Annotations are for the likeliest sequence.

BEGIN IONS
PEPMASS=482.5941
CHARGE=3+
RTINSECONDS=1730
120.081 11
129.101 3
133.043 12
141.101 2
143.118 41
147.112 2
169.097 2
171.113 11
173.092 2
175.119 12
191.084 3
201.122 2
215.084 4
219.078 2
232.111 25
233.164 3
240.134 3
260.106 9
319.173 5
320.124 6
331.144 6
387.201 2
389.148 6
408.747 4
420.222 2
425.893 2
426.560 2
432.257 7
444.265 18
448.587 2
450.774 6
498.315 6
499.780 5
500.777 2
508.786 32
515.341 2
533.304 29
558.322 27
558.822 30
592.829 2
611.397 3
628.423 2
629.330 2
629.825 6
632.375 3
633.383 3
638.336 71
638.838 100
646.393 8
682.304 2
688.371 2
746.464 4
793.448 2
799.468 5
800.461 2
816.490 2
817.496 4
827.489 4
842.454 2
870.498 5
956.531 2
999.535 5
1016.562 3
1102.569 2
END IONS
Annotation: 638.84 -> y11^2+ isotope | 638.34 -> y11^2+ | 143.12 -> a2 | 508.79 -> y9^2+ | 558.82 -> y10^2+ isotope | 558.32 -> y10^2+ | 232.11 -> internal VC[Carbamidomethyl]-CO | 444.27 -> y8^2+ | 133.04 -> immonium C(cam) | 175.12 -> y1 | 171.11 -> b2 | 260.11 -> internal VC[Carbamidomethyl] | 331.14 -> b3 | 629.83 -> y11-NH3^2+ | 389.15 -> internal C[Carbamidomethyl]VE | 498.32 -> y4-NH3 | 870.50 -> y8-NH3 | 999.54 -> y9-NH3 | 499.78 -> y9-H2O^2+ | 408.75 -> y7^2+ | 1016.56 -> y9 | 611.40 -> y5-NH3 | 425.89 -> y11^3+ | 816.49 -> y7 | 515.34 -> y4 | 629.33 -> y11-H2O^2+ | 628.42 -> y5
Candidates, best first: {"AVC[Carbamidomethyl]VEAGMIALRR": "99%"}
Modifications: carbamidomethylation on C3; Theoretical neutral mass: 1444.7643 Da; Explained intensity: 76%; Bond coverage: 8 of 12; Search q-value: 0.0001; Protein match: 26S proteasome regulatory subunit 6A (PSMC3, P17980); Taxon: Homo sapiens

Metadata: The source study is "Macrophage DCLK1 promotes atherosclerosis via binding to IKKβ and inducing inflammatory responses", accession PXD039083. Biological source: Homo sapiens. Experimental condition: strain: HEK293T; material: cell lysate immunoprecipitate; genotype: Flag-DCLK1 overexpression; extract: co-immunoprecipitation. Proteolysis was carried out with trypsin. MS2 spectra: HCD, acquired on Q Exactive Plus.